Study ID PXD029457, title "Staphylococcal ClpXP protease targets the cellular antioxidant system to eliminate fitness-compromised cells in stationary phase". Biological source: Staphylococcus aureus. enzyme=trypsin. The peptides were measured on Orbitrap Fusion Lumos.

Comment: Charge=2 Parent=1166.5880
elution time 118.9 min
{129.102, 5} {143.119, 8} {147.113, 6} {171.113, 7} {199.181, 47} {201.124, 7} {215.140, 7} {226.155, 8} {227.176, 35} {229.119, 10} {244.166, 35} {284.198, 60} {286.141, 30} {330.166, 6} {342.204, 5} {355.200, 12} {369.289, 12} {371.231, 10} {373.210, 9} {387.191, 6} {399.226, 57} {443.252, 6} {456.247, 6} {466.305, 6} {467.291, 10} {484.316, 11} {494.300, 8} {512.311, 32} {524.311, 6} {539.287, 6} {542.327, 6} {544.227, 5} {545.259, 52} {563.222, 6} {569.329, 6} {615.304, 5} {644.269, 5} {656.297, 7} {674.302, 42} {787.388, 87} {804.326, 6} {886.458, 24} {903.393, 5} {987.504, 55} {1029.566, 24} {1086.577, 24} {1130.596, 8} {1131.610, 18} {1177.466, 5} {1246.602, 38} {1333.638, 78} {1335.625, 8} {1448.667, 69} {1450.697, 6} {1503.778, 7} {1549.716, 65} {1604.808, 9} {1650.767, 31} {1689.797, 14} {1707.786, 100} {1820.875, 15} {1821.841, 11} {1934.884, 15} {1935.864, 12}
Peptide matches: {"IIGIDLGTTN[Deamidated]SC[Carbamidomethyl]VTVLEGDEPK": 0.98}
Mods: deamidation on N10 and carbamidomethylation on C12; Formula: C99H166N24O38S; Calculated monoisotopic mass: 2331.1516 Da; Precursor error: +4.2 ppm; Intensity explained: 81%; Cleavages seen: 18 of 21; Neutral mass: 2331.161 Da
Explained peaks: y1-H2O (129.102), int. IG-CO (143.119), y1 (147.113), int. IG (171.113), a2 (199.181), int. VT (201.124), y2-H2O (226.155), b2 (227.176), int. ID (229.119), y2 (244.166), b3 (284.198), int. GID (286.141), int. IDL (342.204), y3-H2O (355.200), y3 (373.210), int. DLGT (387.191), int. IGID (399.226), int. TVLE (443.252), a5 (484.316), b5-H2O (494.300), b5 (512.311), y5 (545.259), y6-H2O (656.297), y6 (674.302), y7 (787.388), y8 (886.458), y9 (987.504), b11 (1086.577), b12 (1246.602), y12 (1333.638), y13 (1448.667), y14 (1549.716), y15 (1650.767), y16 (1707.786), y17 (1820.875)